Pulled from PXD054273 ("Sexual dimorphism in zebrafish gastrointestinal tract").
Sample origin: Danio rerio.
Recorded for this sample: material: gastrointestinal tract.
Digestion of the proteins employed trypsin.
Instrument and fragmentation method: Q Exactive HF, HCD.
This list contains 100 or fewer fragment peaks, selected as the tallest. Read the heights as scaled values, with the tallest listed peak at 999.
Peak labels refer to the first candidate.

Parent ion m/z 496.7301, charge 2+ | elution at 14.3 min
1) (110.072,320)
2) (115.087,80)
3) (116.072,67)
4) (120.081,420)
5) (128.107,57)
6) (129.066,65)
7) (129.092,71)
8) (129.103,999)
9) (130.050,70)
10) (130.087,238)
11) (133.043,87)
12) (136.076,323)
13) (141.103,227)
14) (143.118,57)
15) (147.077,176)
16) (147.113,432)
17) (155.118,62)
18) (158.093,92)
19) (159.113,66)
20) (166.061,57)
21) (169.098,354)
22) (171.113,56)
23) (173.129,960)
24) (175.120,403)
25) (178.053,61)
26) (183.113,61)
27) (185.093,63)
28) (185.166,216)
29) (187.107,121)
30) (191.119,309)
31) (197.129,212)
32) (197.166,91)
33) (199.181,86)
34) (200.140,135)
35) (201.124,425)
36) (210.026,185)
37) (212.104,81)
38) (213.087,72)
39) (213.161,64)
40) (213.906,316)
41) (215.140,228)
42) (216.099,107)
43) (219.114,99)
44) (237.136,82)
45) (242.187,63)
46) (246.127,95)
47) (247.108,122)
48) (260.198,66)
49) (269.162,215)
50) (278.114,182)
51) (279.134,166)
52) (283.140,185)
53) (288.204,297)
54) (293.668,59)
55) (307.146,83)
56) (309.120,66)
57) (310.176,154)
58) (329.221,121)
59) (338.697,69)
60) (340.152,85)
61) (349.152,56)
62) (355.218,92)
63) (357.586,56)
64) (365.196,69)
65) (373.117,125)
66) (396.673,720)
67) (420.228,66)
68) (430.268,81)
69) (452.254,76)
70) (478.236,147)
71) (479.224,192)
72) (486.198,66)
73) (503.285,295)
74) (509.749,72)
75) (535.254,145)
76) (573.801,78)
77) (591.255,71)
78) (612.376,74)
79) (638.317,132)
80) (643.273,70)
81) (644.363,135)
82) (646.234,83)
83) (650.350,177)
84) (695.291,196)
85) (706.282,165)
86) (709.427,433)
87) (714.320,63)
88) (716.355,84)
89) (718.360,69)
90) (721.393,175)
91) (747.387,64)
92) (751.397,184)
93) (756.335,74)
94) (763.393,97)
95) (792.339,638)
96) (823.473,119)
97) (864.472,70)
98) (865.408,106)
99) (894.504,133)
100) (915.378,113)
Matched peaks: y1-18 = 129.103 | y1-17 = 130.087 | imm C(cam) = 133.043 | y1 = 147.113 | a2 = 173.129 | b2-18 = 183.113 | b2 = 201.124 | y2 = 307.146 | internal PC(+57.02)D = 373.117 | y6(2+) = 396.673 | y3 = 420.228 | y4 = 535.254 | internal PC(+57.02)DLC(+57.02) = 646.234 | y5 = 695.291 | y6 = 792.339
Proposed peptide: TVPC(+57.02)DLC(+57.02)K
Estimated confidence: 0.99
Mods: carbamidomethylation on C4 and carbamidomethylation on C7
Molecular formula: C40H69N11O14S2
Mass error: -1.0 ppm
Matched intensity: 32%
Backbone bonds with an ion: 6 of 7
Source protein: Prosaposin (psap, E7FCT1)
Position in protein: 58-65
Organism: Danio rerio
Precursor neutral mass: 991.446 Da